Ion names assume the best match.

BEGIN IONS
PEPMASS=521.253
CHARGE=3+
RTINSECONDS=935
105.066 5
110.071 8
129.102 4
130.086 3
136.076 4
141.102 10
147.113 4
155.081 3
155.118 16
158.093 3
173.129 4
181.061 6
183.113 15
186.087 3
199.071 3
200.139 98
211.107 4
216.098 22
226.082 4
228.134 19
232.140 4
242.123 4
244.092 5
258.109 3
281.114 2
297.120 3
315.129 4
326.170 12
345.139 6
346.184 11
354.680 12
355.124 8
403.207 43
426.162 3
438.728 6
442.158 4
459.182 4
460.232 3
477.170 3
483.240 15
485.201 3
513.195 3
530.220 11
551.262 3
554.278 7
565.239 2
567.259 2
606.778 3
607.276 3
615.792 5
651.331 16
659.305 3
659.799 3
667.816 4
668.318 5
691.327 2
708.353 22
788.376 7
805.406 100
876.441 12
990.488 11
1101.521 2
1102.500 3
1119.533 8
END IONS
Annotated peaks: 110.071: imm(H); 155.081: int PG; 158.093: y1-NH3+; 186.087: int NA; 200.139: a2+; 211.107: b2-NH3+; 216.098: int SQ; 226.082: int EN-H2O; 228.134: b2+; 232.140: y2+; 242.123: y4++; 244.092: int EN; 258.109: int QE; 297.120: int ENA-H2O; 315.129: int ENA; 326.170: y6++; 345.139: int SQE; 346.184: y3+; 354.680: y7++; 403.207: y8++; 438.728: y9++; 459.182: int SQEN; 460.232: int PGPAH; 483.240: y4+; 551.262: y11-H2O++; 554.278: y5+; 615.792: y12-NH3++; 651.331: y6+; 659.305: y13-NH3++; 667.816: y13++; 668.318: y13++ iso1; 691.327: y7-NH3+; 708.353: y7+; 788.376: y8-NH3+; 805.406: y8+; 876.441: y9+; 990.488: y10+; 1101.521: y11-H2O+; 1102.500: y11-NH3+; 1119.533: y11+
Proposed sequence: NISQENAPGPAHNGR
Est. probability: 0.99
Close rivals: none close
Modified residues: none; Formula: C63H100N24O23; Share of listed intensity explained: 80%; Precursor neutral mass: 1560.737 Da

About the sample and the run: Sample details: run type: standard. Peptides were fragmented with HCD. No biological sample was used; the peptides were synthesised.